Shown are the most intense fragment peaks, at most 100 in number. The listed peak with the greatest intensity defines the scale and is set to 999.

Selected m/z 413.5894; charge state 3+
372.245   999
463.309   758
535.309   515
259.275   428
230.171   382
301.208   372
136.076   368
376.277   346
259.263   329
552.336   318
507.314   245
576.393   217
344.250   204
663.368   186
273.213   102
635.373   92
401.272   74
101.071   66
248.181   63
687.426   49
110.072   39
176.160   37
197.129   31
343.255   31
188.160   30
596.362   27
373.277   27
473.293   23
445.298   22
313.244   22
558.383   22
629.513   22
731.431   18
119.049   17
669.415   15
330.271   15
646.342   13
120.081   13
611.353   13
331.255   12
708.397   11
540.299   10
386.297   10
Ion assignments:
imm Q: 101.071
imm Y: 136.076
tag ion: 230.171
a1: 273.213
b1: 301.208
a2: 344.250
b2: 372.245
y1: 376.277
y2-H2O: 445.298
y2: 463.309
a3: 507.314
b3: 535.309
y3-H2O: 558.383
y3: 576.393
a4: 635.373
b4-NH3: 646.342
b4: 663.368
y4-NH3: 687.426
Potential peptides:
1. [TMT6plex]-AAYQLSK[TMT6plex] [99%]
Molecular formula: C51[13C]8H97N11[15N]2O15
Calculated mass: 1237.7436 Da
Precursor error: +2.2 ppm
Intensity explained: 75%
Backbone bonds with an ion: 6 of 6
Taxon: Bacillus subtilis
Residues the ladder does not order: none

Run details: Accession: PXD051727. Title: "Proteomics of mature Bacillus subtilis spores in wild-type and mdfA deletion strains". Source species: Bacillus subtilis PY79. The sample: strain: PY79; material: mature spores; extract: high pH reversed-phase peptide fraction; fraction: 5. Enzyme: trypsin. Instrument | Orbitrap Fusion.